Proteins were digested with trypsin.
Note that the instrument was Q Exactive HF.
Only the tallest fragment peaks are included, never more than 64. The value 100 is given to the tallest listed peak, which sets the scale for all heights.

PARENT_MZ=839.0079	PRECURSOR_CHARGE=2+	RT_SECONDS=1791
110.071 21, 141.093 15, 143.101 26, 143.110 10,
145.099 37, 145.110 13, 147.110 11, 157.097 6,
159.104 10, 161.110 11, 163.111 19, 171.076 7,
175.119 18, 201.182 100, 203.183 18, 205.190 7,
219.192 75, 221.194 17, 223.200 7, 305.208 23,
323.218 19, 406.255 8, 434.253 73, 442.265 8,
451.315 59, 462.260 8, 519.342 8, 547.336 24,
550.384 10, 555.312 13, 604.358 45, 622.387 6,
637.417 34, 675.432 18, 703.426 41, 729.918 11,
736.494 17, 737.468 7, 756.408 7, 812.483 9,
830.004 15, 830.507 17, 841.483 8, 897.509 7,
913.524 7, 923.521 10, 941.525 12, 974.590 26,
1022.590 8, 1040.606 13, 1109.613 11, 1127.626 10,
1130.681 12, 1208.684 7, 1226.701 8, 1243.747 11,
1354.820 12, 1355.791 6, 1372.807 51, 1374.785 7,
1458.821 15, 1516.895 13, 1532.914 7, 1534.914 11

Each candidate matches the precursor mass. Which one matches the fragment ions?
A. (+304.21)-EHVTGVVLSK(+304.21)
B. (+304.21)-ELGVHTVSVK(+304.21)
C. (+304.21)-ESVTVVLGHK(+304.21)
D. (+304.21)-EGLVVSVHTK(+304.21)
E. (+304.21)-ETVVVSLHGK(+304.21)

Selected: B, (+304.21)-ELGVHTVSVK(+304.21). Matches among the b and y ions: 5 for A, 16 for B, 5 for C, 8 for D and 5 for E.

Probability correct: 0.99
Explained peaks:
434.253 → b(1)
451.315 → y(1)
604.358 → b(3)
703.426 → b(4)
637.417 → y(3)
974.590 → y(6)
547.336 → b(2)
110.071 → immonium H
675.432 → a(4)
736.494 → y(4)
830.507 → precursor-NH3++
830.004 → precursor-H2O++
1040.606 → b(7)
555.312 → b(8)-H2O++
1130.681 → y(8)
941.525 → b(6)
1243.747 → y(9)
1109.613 → b(8)-H2O
923.521 → b(6)-H2O
1127.626 → b(8)
550.384 → y(2)
1022.590 → b(7)-H2O
1226.701 → b(9)
462.260 → b(6)-H2O++
519.342 → a(2)
406.255 → a(1)
1208.684 → b(9)-H2O
157.097 → internal GV
622.387 → y(9)++